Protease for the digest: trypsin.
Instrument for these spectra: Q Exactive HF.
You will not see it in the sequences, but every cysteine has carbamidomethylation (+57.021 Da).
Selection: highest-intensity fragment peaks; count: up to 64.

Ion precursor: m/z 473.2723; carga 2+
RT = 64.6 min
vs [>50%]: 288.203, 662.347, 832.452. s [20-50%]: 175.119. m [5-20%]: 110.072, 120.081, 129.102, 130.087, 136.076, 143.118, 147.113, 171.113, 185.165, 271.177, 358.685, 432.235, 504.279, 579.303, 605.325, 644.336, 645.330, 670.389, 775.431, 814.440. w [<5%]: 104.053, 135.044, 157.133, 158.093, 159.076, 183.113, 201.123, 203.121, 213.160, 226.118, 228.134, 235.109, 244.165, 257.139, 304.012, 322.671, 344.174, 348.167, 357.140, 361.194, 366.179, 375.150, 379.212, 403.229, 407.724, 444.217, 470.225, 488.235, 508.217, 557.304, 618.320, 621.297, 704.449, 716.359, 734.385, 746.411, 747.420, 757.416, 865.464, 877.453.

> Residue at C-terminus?
R (arginine).

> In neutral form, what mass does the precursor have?
The calculation (m/z − 1.00728) × 2 returns 944.530 Da.

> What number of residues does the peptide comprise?
It contains 9 residues.

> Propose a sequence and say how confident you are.
LGIGTTDLR, 99%

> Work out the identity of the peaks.
a2 (143.118) | y1-NH3 (158.093) | int GT (159.076) | b2 (171.113) | y1 (175.119) | int GIG (228.134) | y2-NH3 (271.177) | y2 (288.203) | y6-H2O++ (322.671) | int GTTD (375.150) | y7-H2O++ (379.212) | y3 (403.229) | y8-H2O++ (407.724) | y4 (504.279) | y5 (605.325) | y6-H2O (644.336) | y6 (662.347) | y7-H2O (757.416) | y7 (775.431) | y8-H2O (814.440) | y8 (832.452)